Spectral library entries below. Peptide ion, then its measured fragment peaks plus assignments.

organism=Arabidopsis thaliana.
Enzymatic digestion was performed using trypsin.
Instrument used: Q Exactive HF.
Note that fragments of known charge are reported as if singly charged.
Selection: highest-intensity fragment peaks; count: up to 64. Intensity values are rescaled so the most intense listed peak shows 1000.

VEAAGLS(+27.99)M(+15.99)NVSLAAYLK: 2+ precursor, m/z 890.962
mz:129.102 int:102 (y1-H2O)
mz:130.086 int:68 (y1-NH3)
mz:136.076 int:102 (immonium Y)
mz:143.082 int:52 (internal AA)
mz:143.118 int:63
mz:147.113 int:192 (y1)
mz:200.103 int:138 (internal AAG)
mz:201.123 int:361 (a2)
mz:229.118 int:882 (b2)
mz:242.150 int:82 (internal AGL)
mz:260.197 int:245 (y2)
mz:272.124 int:79 (internal EAA)
mz:285.192 int:130
mz:300.155 int:1000 (b3)
mz:311.135 int:78
mz:313.187 int:83 (internal AAGL)
mz:329.146 int:91 (internal EAAG)
mz:343.197 int:113 (a4)
mz:357.177 int:59 (internal AGLS(+27.99))
mz:371.192 int:158 (b4)
mz:383.191 int:54
mz:400.218 int:95 (a5)
mz:414.235 int:73 (internal NVSL)
mz:423.260 int:366 (y3)
mz:428.214 int:152 (b5)
mz:442.226 int:137
mz:458.167 int:62
mz:494.298 int:336 (y4)
mz:496.280 int:65
mz:513.300 int:118 (a6)
mz:541.296 int:93 (b6)
mz:565.336 int:368 (y5)
mz:678.421 int:168 (y6)
mz:741.386 int:132 (y14++)
mz:741.897 int:74
mz:765.452 int:777 (y7)
mz:776.905 int:97 (y15++)
mz:777.417 int:55
mz:864.521 int:240 (y8)
mz:897.454 int:85
mz:899.399 int:54 (b9-H2O)
mz:917.424 int:63
mz:978.564 int:250 (y9)
mz:988.474 int:64 (a10)
mz:1016.469 int:52 (b10)
mz:1059.507 int:50
mz:1061.585 int:49
mz:1125.596 int:124 (y10)
mz:1158.620 int:51
mz:1176.625 int:390 (y11-CH4SO)
mz:1194.604 int:55
mz:1222.608 int:151 (y11-H2O)
mz:1240.624 int:851 (y11)
mz:1289.693 int:101
mz:1346.731 int:375 (y13-CH4SO)
mz:1353.708 int:220 (y12)
mz:1410.730 int:796 (y13)
mz:1417.755 int:98
mz:1481.764 int:227 (y14)
mz:1488.809 int:52 (y15-CH4SO)
mz:1552.807 int:110 (y15)
mz:1553.788 int:67
mz:1762.862 int:89
mz:1779.918 int:341
Est. probability: 90%